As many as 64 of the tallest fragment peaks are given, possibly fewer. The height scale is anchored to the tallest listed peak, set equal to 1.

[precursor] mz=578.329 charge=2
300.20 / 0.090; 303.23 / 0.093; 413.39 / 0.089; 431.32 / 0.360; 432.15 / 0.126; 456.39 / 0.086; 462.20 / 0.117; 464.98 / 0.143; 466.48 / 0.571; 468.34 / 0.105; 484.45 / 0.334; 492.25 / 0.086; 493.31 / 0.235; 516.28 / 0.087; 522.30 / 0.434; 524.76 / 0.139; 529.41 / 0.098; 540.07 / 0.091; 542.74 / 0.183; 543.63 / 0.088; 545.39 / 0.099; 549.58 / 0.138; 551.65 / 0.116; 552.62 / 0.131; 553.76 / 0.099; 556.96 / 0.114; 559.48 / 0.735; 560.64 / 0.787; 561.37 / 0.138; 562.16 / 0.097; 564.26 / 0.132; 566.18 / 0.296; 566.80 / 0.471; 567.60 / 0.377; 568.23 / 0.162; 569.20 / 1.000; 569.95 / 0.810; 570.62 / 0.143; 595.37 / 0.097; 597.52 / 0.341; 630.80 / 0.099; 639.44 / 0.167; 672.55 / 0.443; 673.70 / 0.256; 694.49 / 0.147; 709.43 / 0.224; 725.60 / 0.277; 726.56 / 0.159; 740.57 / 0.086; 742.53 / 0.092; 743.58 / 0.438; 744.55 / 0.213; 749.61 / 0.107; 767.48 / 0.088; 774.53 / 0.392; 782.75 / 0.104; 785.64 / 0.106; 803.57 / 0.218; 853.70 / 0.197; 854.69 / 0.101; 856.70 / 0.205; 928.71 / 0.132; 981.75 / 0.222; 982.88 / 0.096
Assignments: 303.23 y2 | 431.32 y3 | 559.48 y4 | 672.55 y5 | 743.58 y6 | 856.70 y7 | 300.20 b3 | 413.39 b4 | 484.45 b5 | 597.52 b6 | 725.60 b7 | 853.70 b8 | 981.75 b9 | 569.20 parent-18(2+) | 432.15 y3 iso1 | 673.70 y5 iso1 | 744.55 y6 iso1 | 854.69 b8 iso1 | 982.88 b9 iso1
Sequences that fit: {"AVELALQQQR": "99%"}
PTMs: none
Formula: C49H86N16O16
Calculated monoisotopic mass: 1154.6408 Da
Share of listed intensity explained: 39%
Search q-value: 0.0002
Precursor neutral mass: 1154.643 Da
Residues the ladder does not order: A1-E3

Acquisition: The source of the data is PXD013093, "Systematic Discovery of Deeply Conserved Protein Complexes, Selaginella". The sample was prepared from Selaginella moellendorffii. The sample: run type: fraction series; material: green tissue; extract: native protein extract, size exclusion chromatography; fraction: SEC fraction 04. Proteins were cut into peptides with trypsin. The mass spectrometer used for acquisition was Orbitrap Fusion Lumos. Fragments were measured at unit resolution, so match them within 0.5 m/z.